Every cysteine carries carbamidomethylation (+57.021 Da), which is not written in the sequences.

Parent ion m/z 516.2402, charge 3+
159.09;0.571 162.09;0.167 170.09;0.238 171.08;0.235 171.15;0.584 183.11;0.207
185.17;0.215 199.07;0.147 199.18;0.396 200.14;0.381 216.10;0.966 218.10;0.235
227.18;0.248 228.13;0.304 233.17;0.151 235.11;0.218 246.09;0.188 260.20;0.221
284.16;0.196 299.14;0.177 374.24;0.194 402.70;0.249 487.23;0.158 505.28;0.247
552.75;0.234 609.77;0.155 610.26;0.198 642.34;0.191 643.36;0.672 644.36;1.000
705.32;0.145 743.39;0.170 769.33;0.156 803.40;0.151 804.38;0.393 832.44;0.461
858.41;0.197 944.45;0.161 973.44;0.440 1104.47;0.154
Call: TNINMDDTHMNIK
Conf.: almost certain
Formula: C62H103N19O23S2; Theoretical neutral mass: 1545.6916 Da; Bonds covered: 10 of 12; Precursor neutral mass: 1545.699 Da
Peak assignments: [(199.07, "b2-17"), (216.10, "b2"), (260.20, "y2"), (374.24, "y3"), (487.23, "y8^2"), (505.28, "y4"), (552.75, "y9^2"), (609.77, "y10^2"), (642.34, "y5"), (743.39, "y6"), (858.41, "y7"), (973.44, "y8")]

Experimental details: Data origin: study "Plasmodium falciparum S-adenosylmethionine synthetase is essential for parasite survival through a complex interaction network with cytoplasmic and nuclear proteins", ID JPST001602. Sample conditions: organism: Plasmodium falciparum; strain: NF54; extract: streptavidin pull-down of biotinylated proteins; method: nanoLC-MS/MS Orbitrap Exploris 480 DDA positive mode. The peptides come from proteins digested with trypsin. Fragmentation by HCD.